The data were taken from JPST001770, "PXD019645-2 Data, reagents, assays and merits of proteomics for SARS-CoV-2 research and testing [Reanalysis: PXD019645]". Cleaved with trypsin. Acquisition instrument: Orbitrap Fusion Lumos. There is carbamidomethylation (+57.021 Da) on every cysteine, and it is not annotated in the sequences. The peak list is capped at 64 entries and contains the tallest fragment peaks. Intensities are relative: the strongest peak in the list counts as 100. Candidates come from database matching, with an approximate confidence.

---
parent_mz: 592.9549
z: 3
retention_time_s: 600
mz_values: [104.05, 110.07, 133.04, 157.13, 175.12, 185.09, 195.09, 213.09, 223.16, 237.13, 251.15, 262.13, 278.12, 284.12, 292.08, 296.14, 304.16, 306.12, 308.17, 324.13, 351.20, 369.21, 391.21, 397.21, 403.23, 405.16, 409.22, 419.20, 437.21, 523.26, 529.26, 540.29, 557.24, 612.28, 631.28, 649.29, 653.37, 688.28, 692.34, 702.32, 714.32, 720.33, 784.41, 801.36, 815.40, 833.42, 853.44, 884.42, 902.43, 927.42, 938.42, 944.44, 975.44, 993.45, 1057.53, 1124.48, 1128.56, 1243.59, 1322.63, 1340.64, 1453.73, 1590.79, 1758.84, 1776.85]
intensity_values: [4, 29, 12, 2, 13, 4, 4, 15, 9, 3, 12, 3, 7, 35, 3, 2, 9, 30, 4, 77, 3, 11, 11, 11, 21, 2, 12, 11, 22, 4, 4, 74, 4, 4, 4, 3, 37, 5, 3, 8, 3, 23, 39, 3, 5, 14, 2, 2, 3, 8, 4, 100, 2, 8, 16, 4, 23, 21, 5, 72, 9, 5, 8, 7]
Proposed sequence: EGHLPDAICMIHVER - 99%
Modified residues: only the fixed ones; Chemical formula: C75H121N23O23S2; Theoretical neutral mass: 1775.8447 Da; Matched intensity: 92%; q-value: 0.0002; Precursor neutral mass: 1775.843 Da
Fragment annotation:
104.05 → imm. M
110.07 → imm. H
133.04 → imm. C(cam)
175.12 → y_1
185.09 → int. PD-CO
195.09 → int. GH
213.09 → int. PD
223.16 → int. HL-CO
237.13 → int. HV
251.15 → int. HL
284.12 → int. PDA
292.08 → int. CM
296.14 → a_3
304.16 → y_2
306.12 → b_3-H2O
308.17 → int. GHL
324.13 → b_3
397.21 → int. LPDA
403.23 → y_3
405.16 → int. ICM
409.22 → a_4
419.20 → b_4-H2O
437.21 → b_4
523.26 → y_4-NH3
540.29 → y_4
557.24 → int. PDAIC
631.28 → b_6-H2O
649.29 → b_6
653.37 → y_5
688.28 → int. PDAICM
692.34 → a_7
702.32 → b_7-H2O
720.33 → b_7
784.41 → y_6
815.40 → b_8-H2O
833.42 → b_8
927.42 → y_7-NH3
944.44 → y_7
975.44 → b_9-H2O
993.45 → b_9
1057.53 → y_8
1124.48 → b_10
1128.56 → y_9
1243.59 → y_10
1322.63 → y_11-H2O
1340.64 → y_11
1453.73 → y_12
1590.79 → y_13
1776.85 → prec